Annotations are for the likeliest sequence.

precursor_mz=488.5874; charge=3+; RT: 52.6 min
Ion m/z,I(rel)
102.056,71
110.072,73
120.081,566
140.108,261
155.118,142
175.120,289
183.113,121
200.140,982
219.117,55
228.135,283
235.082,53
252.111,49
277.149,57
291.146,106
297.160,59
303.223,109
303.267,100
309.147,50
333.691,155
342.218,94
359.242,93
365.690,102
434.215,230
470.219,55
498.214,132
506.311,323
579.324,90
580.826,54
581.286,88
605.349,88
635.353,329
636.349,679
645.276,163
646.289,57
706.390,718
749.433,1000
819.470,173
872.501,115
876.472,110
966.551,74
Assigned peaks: y1 +R (175.12); y2 +K[Propionyl] (359.24); y3 +F (506.31); y4 +E (635.35); y5 +A (706.39); y6 +I (819.47); y7 +F (966.55); b4 (498.21); b5 +F (645.28); y2-NH3 (342.22); b2-CH4SO (183.11); b4-CH4SO (434.22); b5-CH4SO (581.29); a2 (219.12); a4 (470.22); immonium E (102.06); immonium H (110.07); immonium F (120.08)
Peptide: M[Oxidation]VNHFIAEFK[Propionyl]R, 90%
Modified residues: oxidation on M1 and propionylation on K10; Chemical formula: C67H102N18O17S; Bond coverage: 7 of 10; Source protein: Heat shock cognate 71 kDa protein (HSPA8, P11142); Position in protein: 237-247; Observed mass: 1462.740 Da; Residues the ladder does not order: M1-H4

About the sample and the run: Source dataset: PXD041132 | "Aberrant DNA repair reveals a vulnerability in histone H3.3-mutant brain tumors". Sample organism: Homo sapiens. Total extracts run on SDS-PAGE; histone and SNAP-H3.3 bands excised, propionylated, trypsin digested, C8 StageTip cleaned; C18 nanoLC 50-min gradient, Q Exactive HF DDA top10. Sample conditions: strain: U2OS; material: cells (histone gel bands from total extract). Digestion was done with trypsin. MS instrument: Q Exactive HF | fragmentation: HCD.